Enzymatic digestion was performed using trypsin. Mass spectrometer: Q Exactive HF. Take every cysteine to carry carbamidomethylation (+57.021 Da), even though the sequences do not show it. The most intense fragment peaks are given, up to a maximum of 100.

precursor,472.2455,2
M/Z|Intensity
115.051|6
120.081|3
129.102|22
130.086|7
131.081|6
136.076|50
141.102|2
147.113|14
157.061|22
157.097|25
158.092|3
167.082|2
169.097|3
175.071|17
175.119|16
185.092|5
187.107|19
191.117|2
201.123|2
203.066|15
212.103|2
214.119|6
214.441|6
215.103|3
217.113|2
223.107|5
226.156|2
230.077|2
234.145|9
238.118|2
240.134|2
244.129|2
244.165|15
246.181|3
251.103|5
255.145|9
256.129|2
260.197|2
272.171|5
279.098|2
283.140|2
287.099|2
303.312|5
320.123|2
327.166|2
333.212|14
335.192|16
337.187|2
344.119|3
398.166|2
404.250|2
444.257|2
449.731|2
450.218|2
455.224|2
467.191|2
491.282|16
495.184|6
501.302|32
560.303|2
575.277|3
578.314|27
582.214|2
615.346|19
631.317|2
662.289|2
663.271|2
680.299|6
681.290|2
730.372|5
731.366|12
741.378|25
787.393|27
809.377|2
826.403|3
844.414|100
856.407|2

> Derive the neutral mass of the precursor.
942.476 Da [(m/z − 1.00728) × 2].

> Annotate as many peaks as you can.
internal GG: 115.05
a2: 129.10
y1-NH3: 130.09
internal PA-CO: 141.10
y1: 147.11
b2: 157.10
internal PA: 169.10
internal SV: 187.11
internal NP: 212.10
b3: 214.12
internal DN: 230.08
internal PAS-H2O: 238.12
y2: 246.18
internal PAS: 256.13
internal NPA: 283.14
internal GDN: 287.10
y3: 333.21
internal GGDN: 344.12
internal DNPA: 398.17
y4: 404.25
y5: 501.30
y6: 615.35
b8-H2O: 680.30
y7: 730.37
y8: 787.39
y9-H2O: 826.40
y9: 844.41

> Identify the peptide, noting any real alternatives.
VGGDNPASVK
Estimated confidence: 99%

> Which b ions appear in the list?
b2 and b3.